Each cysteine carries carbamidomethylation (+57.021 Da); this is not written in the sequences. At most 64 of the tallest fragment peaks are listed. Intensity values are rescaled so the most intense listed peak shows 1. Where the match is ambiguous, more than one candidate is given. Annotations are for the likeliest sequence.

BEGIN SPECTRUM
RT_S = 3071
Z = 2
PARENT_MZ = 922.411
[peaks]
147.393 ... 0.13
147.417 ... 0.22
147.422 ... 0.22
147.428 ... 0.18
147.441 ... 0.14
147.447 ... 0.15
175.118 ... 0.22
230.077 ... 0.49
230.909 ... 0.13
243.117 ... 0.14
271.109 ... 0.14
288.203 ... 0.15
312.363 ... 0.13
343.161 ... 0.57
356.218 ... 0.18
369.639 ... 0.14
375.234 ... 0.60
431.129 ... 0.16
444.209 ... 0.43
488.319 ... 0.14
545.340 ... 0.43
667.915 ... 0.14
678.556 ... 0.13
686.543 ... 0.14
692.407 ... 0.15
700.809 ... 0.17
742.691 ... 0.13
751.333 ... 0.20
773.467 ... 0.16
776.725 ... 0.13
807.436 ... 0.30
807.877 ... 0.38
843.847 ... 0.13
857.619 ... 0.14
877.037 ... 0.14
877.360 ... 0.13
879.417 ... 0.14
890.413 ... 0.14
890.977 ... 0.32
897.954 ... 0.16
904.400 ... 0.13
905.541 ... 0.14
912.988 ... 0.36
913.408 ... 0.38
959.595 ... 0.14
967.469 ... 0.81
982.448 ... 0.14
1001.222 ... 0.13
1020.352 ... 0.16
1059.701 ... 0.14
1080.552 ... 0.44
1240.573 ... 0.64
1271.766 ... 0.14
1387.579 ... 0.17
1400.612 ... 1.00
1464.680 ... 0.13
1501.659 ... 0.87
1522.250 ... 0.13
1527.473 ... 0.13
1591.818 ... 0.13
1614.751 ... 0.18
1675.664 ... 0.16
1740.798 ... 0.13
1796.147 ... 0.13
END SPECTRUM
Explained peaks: 175.118 y1 +R, 288.203 y2 +L, 375.234 y3 +S, 488.319 y4 +L, 545.340 y5 +G, 692.407 y6 +F, 807.436 y7 +D, 967.469 y8 +C, 1080.552 y9 +L, 1240.573 y10 +C, 1400.612 y11 +C, 700.809 y11^2, 1501.659 y12 +T, 751.333 y12^2, 1614.751 y13 +L, 807.877 y13^2, 230.077 b2 +ND, 343.161 b3 +L, 444.209 b4 +T, 877.360 b7 +CCL, 1020.352 b8-NH3, 913.408 precursor-H2O^2
Likeliest peptide: NDLTCCLCDFGLSLR (prob. 0.99)
Share of listed intensity explained: 58%
Cleavages seen: 13 of 14
Observed mass: 1842.807 Da

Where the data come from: Experimental condition: run type: standard. Fragmentation | HCD. No biological sample was used; the peptides were synthesised.